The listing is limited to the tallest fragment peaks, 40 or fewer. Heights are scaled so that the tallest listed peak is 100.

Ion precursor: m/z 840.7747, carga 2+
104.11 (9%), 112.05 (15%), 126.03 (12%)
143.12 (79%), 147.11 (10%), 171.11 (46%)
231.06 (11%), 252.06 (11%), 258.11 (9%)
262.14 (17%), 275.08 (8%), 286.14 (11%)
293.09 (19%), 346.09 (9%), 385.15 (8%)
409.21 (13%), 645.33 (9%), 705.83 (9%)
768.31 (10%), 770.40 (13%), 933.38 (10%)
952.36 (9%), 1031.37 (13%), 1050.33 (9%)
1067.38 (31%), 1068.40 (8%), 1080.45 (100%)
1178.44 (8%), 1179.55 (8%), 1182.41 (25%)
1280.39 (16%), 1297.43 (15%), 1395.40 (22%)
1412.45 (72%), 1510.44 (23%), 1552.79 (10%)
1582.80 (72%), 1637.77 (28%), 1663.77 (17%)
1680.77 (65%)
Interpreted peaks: [(147.11, "y1 +K"), (262.14, "y2 +D"), (409.21, "y3 +F"), (768.31, "y6 +DDE"), (1050.33, "y8 +S[Phospho]D"), (1280.39, "y10 +DD"), (1395.40, "y11 +D"), (1510.44, "y12 +D"), (171.11, "b2 +AV"), (286.14, "b3 +D"), (952.36, "y8-H3PO4"), (1067.38, "y9-H3PO4"), (1182.41, "y10-H3PO4"), (1297.43, "y11-H3PO4"), (1412.45, "y12-H3PO4"), (143.12, "a2"), (231.06, "internal DD"), (346.09, "internal DDD")]
Assignment: AVDDDDS[Phospho]DDDEFDK
ID confidence: 0.99
Calculated mass: 1679.5360 Da
Error: -0.7 ppm
Bonds covered: 8 of 13
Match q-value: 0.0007
Protein: TRF2-interacting telomeric protein/Rap1 C-terminal domain-containing protein (A0A913YBF6)
Protein positions: 97-110
Neutral mass: 1679.535 Da
Order not shown by the fragments: A1-V2, S7-D8, D9-E11

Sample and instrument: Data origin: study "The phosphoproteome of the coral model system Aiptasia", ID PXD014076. This sample is of Exaiptasia diaphana origin. Urea lysis, FASP trypsin/Lys-C digestion, high pH reversed-phase fractionation, TiO2 phosphopeptide enrichment, nanoLC on C18 with Q Exactive HF (DDA) or Orbitrap Fusion Lumos (DIA). The protein sample was treated with trypsin for digestion. Fragment peaks have been charge-reduced to 1+ wherever their charge could be determined.